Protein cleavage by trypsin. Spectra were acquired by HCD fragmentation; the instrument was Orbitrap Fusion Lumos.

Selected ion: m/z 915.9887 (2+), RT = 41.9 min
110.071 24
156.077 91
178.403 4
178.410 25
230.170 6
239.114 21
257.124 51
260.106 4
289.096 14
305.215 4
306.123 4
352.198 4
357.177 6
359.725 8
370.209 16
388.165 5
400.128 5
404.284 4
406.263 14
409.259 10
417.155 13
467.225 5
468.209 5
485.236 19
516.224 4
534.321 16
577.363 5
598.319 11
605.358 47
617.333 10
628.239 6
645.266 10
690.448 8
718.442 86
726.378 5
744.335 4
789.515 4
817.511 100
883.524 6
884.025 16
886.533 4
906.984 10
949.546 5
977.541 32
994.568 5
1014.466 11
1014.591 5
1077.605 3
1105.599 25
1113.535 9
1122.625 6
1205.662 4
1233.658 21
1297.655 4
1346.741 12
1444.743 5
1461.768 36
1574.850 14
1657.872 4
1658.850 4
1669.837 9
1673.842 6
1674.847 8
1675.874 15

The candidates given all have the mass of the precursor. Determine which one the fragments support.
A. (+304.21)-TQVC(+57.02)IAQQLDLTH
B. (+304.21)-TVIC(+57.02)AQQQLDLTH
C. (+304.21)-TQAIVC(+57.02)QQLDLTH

Result: C, (+304.21)-TQAIVC(+57.02)QQLDLTH. The matched b and y ions number 16 for A, 14 for B and 20 for C.

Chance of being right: 99%
Ion assignments:
110.071: imm H
156.077: y1
239.114: y2-H2O
257.124: y2
260.106: VC(+57.02) internal
289.096: C(+57.02)Q internal
305.215: cleaved tag
352.198: y3-H2O
357.177: QLD internal
370.209: y3
388.165: VC(+57.02)Q internal
406.263: b1
417.155: C(+57.02)QQ internal
467.225: y4-H2O
485.236: y4
516.224: VC(+57.02)QQ internal
534.321: b2
577.363: a3
598.319: y5
605.358: b3
690.448: a4
718.442: b4
726.378: y6
789.515: a5
817.511: b5
906.984: prec-H2O++
949.546: a6
977.541: b6
1014.466: y8
1077.605: a7
1105.599: b7
1113.535: y9
1205.662: a8
1233.658: b8
1297.655: y11
1346.741: b9
1444.743: b10-NH3
1461.768: b10
1574.850: b11